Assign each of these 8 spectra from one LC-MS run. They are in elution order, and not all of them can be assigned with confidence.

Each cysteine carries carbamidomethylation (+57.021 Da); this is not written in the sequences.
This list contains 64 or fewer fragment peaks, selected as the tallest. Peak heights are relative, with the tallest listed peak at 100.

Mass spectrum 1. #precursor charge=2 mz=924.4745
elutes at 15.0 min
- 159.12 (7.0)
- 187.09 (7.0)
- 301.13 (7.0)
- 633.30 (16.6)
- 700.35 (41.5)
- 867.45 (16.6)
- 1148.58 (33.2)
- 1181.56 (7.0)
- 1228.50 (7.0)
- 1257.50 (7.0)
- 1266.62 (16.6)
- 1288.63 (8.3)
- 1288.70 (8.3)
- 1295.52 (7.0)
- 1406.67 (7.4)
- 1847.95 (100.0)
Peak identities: b_6 at 700.35, y_11 at 1148.58, b_12 at 1288.63, y_13 at 1406.67
First choice: VDKVEEPLGSYAPNTTK
ID confidence: 60%
Other contenders: none in contention

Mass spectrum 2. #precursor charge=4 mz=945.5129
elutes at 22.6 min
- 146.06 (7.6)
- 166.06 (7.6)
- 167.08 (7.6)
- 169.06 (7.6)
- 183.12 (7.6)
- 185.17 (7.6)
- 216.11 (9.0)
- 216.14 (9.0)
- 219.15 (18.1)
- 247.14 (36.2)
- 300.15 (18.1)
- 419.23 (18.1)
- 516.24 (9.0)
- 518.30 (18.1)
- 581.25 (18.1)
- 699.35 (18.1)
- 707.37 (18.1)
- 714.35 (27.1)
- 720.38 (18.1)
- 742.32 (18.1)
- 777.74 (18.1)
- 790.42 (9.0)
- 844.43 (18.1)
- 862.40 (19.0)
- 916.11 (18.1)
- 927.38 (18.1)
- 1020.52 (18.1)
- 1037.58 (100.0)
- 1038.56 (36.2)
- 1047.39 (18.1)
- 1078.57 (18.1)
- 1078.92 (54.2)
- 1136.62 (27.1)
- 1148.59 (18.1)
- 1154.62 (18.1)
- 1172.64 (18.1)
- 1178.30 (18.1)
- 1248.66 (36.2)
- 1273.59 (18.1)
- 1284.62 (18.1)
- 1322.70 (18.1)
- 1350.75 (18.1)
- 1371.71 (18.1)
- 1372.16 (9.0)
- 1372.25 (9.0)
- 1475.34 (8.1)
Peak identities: a_2 at 219.15, b_2 at 247.14, y_6 at 714.35, y_9 at 1037.58, y_31³⁺ at 1078.57, y_10 at 1136.62, y_33³⁺ at 1154.62, y_34³⁺ at 1178.30, y_12 at 1350.75, b_27²⁺ at 1371.71
First choice: FVAEVANTNPVHEKVTVVGGHSGVTIVPLLSQTNHK
ID confidence: 60%
Other contenders: none in contention

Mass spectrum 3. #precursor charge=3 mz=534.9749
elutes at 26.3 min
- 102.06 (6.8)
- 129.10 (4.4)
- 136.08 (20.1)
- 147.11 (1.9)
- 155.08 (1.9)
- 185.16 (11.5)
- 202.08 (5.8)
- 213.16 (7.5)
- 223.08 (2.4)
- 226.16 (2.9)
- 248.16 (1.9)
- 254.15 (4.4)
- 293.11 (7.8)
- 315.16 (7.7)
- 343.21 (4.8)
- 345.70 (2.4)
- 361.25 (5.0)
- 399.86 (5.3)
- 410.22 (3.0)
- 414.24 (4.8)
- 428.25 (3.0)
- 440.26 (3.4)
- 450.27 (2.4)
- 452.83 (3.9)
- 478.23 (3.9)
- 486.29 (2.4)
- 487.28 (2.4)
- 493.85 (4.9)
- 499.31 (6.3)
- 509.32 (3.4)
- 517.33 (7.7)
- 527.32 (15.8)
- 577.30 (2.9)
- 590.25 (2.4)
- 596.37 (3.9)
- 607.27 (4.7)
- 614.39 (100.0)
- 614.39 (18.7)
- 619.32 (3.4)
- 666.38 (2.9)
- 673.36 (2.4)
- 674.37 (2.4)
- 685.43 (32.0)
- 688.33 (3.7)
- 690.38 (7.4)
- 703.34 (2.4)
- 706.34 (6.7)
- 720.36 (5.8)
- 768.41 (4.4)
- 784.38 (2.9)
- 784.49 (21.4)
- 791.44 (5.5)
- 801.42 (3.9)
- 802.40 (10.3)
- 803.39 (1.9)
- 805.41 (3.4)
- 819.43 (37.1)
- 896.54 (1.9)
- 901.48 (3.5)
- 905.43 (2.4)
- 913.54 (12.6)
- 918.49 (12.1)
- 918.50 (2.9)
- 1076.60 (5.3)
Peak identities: immonium E at 102.06, y_1-H2O at 129.10, immonium Y at 136.08, y_1 at 147.11, internal PG at 155.08, a_2 at 185.16, b_2 at 213.16, y_2 at 248.16, internal PGV at 254.15, internal SNI at 315.16, y_7²⁺ at 343.21, y_3 at 361.25, b_4 at 414.24, internal SNIY at 478.23, y_5 at 517.33, b_5 at 527.32, y_6-H2O at 596.37, y_6 at 614.39, b_6-NH3 at 673.36, y_7 at 685.43, b_6 at 690.38, y_8 at 784.49, a_7 at 791.44, b_7-H2O at 801.42, b_7-NH3 at 802.40, b_7 at 819.43, y_9 at 913.54, b_8 at 918.49, y_10 at 1076.60
First choice: LVSNIYEVAPGVLTK
ID confidence: 99%
Other contenders: none in contention
Formula: C74H123N17O22
Monoisotopic mass: 1601.9029 Da
Error: +0.0 ppm
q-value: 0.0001

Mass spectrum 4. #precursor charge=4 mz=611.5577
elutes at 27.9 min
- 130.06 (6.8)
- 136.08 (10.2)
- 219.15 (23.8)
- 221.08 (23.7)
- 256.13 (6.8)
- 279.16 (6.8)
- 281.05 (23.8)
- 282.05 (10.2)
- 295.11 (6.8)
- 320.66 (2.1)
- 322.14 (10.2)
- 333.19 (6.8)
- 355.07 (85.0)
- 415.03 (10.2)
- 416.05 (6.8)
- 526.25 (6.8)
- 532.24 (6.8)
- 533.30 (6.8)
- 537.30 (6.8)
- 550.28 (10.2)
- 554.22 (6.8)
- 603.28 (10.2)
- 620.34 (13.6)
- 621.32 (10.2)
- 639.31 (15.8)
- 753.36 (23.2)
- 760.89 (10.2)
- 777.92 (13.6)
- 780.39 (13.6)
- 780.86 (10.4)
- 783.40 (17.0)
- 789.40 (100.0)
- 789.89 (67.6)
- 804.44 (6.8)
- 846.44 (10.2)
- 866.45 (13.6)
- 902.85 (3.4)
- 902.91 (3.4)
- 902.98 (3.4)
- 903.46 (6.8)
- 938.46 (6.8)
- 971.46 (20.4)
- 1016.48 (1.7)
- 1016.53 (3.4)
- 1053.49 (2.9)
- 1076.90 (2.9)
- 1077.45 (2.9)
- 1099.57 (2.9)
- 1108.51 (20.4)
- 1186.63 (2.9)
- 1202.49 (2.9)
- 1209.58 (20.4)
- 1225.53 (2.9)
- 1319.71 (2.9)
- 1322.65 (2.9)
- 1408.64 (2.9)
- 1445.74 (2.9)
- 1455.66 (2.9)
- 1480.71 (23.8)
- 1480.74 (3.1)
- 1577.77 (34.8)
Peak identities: immonium Y at 136.08, a_2 at 219.15, internal PGT at 256.13, internal MY at 295.11, internal ASY at 322.14, y_5 at 533.30, b_5-H2O at 550.28, y_6 at 620.34, b_6 at 639.31, b_7 at 753.36, y_15-H2O²⁺ at 780.39, y_7 at 783.40, y_15²⁺ at 789.40, b_8 at 866.45, b_17-H2O²⁺ at 903.46, y_18²⁺ at 938.46, y_9 at 971.46, y_10 at 1108.51, y_11 at 1209.58, y_12 at 1322.65, y_14 at 1480.71, y_15 at 1577.77
First choice: VFASYANLPGTITHGMYSSASIR
ID confidence: 99%
Other contenders: none in contention
Formula: C109H167N29O33S
Monoisotopic mass: 2442.2002 Da
Error: +0.6 ppm
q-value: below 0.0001

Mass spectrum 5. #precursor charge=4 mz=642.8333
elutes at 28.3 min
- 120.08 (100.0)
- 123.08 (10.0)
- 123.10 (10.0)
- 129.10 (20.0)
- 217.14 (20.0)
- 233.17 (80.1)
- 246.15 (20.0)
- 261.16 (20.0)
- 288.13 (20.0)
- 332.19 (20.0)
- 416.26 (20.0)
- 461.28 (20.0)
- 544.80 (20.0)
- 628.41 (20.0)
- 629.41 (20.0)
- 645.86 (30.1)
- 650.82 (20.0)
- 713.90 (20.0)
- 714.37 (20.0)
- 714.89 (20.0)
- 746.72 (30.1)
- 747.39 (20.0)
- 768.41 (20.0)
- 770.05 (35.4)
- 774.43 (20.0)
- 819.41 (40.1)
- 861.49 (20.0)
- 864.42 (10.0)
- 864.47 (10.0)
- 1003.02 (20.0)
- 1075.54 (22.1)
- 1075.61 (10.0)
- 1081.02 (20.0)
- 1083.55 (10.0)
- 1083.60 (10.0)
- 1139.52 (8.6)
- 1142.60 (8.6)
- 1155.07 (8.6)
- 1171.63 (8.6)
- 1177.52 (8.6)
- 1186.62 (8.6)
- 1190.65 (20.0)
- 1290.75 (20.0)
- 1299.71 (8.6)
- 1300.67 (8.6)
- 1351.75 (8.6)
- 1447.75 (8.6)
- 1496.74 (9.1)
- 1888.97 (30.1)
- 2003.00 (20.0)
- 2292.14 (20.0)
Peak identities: immonium F at 120.08, a_2 at 233.17, y_2 at 246.15, b_2 at 261.16, y_13²⁺ at 713.90, y_21³⁺ at 770.05, y_8 at 861.49, y_19²⁺ at 1075.54, y_11 at 1190.65, y_17 at 1888.97, y_18 at 2003.00
First choice: IFASFNDTFVHVTDLSGKETIAR
ID confidence: 90%
Other contenders: none in contention
Formula: C116H178N30O36
Monoisotopic mass: 2567.3020 Da
Error: +0.8 ppm
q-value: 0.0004

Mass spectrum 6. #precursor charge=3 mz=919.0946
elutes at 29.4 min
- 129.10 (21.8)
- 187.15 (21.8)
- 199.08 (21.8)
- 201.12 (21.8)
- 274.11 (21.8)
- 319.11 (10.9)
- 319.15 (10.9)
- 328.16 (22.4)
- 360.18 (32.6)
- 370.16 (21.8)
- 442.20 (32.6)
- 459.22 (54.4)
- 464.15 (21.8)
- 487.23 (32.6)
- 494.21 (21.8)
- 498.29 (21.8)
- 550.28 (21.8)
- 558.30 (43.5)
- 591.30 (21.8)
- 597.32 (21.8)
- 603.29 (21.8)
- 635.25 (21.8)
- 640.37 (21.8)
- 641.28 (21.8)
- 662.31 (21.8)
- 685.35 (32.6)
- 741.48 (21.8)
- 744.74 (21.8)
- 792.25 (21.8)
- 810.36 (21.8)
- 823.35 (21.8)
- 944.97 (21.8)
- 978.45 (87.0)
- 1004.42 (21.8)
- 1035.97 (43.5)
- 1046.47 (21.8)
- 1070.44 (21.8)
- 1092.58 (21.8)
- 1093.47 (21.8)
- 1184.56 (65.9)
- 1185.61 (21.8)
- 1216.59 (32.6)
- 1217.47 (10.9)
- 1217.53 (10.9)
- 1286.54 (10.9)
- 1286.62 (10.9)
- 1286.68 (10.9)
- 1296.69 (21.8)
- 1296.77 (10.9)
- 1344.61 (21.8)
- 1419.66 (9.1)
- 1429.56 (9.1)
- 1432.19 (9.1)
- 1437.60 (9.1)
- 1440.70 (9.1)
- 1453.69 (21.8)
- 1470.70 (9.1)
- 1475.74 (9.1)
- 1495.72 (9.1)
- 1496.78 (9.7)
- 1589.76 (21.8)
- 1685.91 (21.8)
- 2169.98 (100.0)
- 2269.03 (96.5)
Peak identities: b_4-H2O at 370.16, y_4-NH3 at 459.22, b_5 at 487.23, y_6 at 662.31, b_7 at 685.35, y_17²⁺ at 978.45, y_18²⁺ at 1035.97, y_21²⁺ at 1184.56, y_11 at 1344.61, y_19 at 2169.98, y_20 at 2269.03
First choice: GGSWVVVDPTINADKMEMYADVDSR
ID confidence: 90%
Other contenders: none in contention
Formula: C118H183N31O41S2
Monoisotopic mass: 2754.2629 Da
Error: -0.3 ppm
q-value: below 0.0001

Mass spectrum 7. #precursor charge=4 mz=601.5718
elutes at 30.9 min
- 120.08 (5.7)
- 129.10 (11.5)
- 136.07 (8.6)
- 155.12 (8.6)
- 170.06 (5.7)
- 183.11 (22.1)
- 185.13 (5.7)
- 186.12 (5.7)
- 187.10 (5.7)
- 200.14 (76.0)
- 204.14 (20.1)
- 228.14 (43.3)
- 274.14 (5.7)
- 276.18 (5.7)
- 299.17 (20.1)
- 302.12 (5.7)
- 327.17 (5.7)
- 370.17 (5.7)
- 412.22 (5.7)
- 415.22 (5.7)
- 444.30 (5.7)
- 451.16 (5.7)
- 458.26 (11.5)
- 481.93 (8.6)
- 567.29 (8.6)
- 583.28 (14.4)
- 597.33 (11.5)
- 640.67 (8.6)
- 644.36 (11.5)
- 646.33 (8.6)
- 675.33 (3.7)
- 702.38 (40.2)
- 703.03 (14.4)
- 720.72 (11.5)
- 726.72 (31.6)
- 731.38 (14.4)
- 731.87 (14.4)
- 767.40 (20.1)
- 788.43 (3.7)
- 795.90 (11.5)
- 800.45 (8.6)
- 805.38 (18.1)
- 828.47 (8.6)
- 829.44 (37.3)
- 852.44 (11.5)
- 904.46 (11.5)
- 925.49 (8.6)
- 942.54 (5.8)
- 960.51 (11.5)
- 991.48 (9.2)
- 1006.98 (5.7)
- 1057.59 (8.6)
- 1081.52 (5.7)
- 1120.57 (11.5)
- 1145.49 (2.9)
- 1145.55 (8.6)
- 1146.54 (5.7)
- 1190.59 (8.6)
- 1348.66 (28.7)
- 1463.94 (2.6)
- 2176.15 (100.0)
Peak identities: internal LA at 185.13, a_2 at 200.14, b_2 at 228.14, internal SVS at 274.14, b_3 at 299.17, b_8²⁺ at 415.22, internal SKEI at 458.26, y_12²⁺ at 646.33, y_20³⁺ at 702.38, y_14²⁺ at 731.38, b_8 at 829.44, y_16²⁺ at 852.44, y_8 at 904.46, b_9-NH3 at 925.49, b_9 at 942.54, y_9 at 991.48, b_22-NH3²⁺ at 1120.57, y_11 at 1190.59, y_13 at 1348.66, y_21 at 2176.15
First choice: NLASVSKEILGTAQSVGCRVEGK
ID confidence: 90%
Other contenders: none in contention
Formula: C100H175N31O35S
Monoisotopic mass: 2402.2588 Da
Error: -0.3 ppm
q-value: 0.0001

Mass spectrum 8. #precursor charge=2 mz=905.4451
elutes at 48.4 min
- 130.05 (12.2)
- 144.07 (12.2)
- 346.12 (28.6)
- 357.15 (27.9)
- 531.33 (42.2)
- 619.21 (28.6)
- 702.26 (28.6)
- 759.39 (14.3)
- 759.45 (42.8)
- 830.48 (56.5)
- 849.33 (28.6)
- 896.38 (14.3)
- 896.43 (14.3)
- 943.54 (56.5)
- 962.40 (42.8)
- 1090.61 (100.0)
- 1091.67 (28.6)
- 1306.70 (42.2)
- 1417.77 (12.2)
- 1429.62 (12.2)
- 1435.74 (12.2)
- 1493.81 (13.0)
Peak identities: b_4-H2O at 357.15, y_5 at 531.33, b_6 at 619.21, b_7-H2O at 702.26, y_8 at 830.48, b_8-H2O at 849.33, precursor-H2O²⁺ at 896.43, y_9 at 943.54, b_9-H2O at 962.40, y_10 at 1090.61, y_12 at 1306.70, y_13 at 1435.74
First choice: SGETEDTFIADLSVGLR
ID confidence: 90%
Other contenders: none in contention
Formula: C77H124N20O30
Monoisotopic mass: 1808.8792 Da
Error: -2.0 ppm
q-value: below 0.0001

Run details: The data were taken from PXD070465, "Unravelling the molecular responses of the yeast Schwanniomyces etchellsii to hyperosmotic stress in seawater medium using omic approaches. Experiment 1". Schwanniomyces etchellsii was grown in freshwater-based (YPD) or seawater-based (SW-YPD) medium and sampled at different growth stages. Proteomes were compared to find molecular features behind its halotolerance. Sample conditions: organism: Schwanniomyces etchellsii; strain: CECT 11406; material: yeast cells. The protease used was trypsin. The measurements were made on TripleTOF 6600+.